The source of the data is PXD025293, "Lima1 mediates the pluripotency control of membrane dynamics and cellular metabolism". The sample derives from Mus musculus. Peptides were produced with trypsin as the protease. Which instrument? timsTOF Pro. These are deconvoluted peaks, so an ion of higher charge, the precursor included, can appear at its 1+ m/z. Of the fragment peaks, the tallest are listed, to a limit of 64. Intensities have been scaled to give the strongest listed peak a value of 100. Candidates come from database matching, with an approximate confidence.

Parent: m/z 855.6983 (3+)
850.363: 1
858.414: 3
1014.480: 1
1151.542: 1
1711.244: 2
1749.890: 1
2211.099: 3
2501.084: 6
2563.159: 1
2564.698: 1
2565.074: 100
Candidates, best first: {"AFWM(+15.99)EHSHDQEHGGFFTC(+57.02)LGR": "55%"}
Observed mass: 2564.073 Da
Peaks accounted for: 1014.48 (y9) | 1151.54 (y10) | 2565.07 (precursor)